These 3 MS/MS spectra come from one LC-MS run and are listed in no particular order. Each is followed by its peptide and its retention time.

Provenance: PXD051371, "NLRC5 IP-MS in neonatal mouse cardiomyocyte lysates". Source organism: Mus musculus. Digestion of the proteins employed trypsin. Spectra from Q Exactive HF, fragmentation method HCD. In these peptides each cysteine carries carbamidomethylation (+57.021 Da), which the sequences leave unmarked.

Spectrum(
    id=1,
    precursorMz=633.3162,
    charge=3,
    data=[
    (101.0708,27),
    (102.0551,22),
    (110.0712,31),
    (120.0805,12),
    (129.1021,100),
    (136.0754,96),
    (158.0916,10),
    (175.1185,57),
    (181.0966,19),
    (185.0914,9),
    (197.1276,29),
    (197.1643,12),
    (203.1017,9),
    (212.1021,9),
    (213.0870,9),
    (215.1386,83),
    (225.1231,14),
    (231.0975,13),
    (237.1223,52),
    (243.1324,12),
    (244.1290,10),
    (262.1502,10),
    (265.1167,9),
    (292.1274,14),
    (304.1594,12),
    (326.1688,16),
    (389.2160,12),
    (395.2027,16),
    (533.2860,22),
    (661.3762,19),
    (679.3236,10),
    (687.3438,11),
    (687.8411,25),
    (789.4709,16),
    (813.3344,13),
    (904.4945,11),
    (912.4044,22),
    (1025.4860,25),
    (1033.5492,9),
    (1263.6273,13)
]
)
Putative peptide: ELTYQTEEDKKNLMR (prob. 0.99)
Labelled peaks: 101.0708: imm(Q) | 102.0551: a1 | 136.0754: imm(Y) | 158.0916: y1-NH3 | 175.1185: y1 | 203.1017: internal TE-CO | 213.0870: internal TE-H2O | 215.1386: a2 | 225.1231: b2-H2O | 231.0975: internal TE | 237.1223: internal TY-CO | 243.1324: b2 | 244.1290: internal DK | 265.1167: internal TY | 292.1274: internal YQ | 326.1688: b3-H2O | 533.2860: y4 | 661.3762: y5 | 687.3438: y11-H2O 2+ | 687.8411: y11-NH3 2+ | 789.4709: y6 | 904.4945: y7 | 1033.5492: y8 | 1263.6273: y10
Further peaks fit a co-eluting peptide: KLLVSSEDYGR, 2+, precursor 633.84. Ions: 395.2027: y3 | 813.3344: y7 | 912.4044: y8 | 1025.4860: y9
Eluted at 24.7 min

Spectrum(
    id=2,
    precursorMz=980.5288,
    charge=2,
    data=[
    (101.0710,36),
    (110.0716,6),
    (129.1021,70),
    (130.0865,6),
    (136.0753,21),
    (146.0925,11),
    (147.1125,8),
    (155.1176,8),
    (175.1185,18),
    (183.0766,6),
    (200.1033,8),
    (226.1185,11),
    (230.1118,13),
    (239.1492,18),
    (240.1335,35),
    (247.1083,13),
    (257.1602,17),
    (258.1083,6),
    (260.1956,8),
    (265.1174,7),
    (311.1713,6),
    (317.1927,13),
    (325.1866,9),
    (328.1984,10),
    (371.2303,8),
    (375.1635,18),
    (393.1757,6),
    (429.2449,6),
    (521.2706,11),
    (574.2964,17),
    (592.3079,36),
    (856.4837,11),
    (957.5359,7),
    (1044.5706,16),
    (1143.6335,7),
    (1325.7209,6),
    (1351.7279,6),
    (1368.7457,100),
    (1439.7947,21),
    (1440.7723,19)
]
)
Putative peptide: YTQKAPQVSTPTLVEAAR (prob. 0.99)
Labelled peaks: 101.0710: imm(Q) | 136.0753: imm(Y) | 175.1185: y1 | 226.1185: internal PQ | 230.1118: internal TQ | 247.1083: b2-H2O | 257.1602: internal QK | 265.1174: b2 | 317.1927: y3 | 325.1866: internal PQV | 328.1984: internal QKA | 375.1635: b3-H2O | 393.1757: b3 | 429.2449: internal TQKA | 521.2706: b4 | 574.2964: b5-H2O | 592.3079: b5 | 856.4837: y8 | 957.5359: y9 | 1044.5706: y10 | 1143.6335: y11 | 1351.7279: y13-NH3 | 1368.7457: y13 | 1439.7947: y14
Eluted at 30.9 min

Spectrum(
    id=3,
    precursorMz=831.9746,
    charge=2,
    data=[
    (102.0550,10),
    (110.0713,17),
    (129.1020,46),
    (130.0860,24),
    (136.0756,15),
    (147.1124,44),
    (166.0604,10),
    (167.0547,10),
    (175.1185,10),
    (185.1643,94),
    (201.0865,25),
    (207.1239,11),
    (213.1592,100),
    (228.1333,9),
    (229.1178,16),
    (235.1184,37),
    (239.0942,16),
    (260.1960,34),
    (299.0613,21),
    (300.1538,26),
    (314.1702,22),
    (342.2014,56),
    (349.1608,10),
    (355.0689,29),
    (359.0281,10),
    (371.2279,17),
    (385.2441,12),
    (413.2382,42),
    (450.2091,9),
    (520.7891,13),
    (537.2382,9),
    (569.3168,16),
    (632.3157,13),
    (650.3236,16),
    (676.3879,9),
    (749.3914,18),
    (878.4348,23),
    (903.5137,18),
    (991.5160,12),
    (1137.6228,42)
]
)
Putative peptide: LVEALPHNTSLVELK (prob. 0.99)
Labelled peaks: 102.0550: imm(E) | 110.0713: imm(H) | 129.1020: y1-H2O | 130.0860: y1-NH3 | 147.1124: y1 | 185.1643: a2 | 201.0865: internal EA | 207.1239: internal PH-CO | 213.1592: b2 | 229.1178: internal VE | 235.1184: internal PH | 260.1960: y2 | 300.1538: internal VEA | 314.1702: internal EAL | 342.2014: b3 | 349.1608: internal PHN | 371.2279: y3-H2O | 385.2441: a4 | 413.2382: b4 | 450.2091: internal PHNT | 520.7891: y9 2+ | 537.2382: internal PHNTS | 569.3168: y10 2+ | 650.3236: internal PHNTSL | 903.5137: y8 | 1137.6228: y10
Eluted at 36.9 min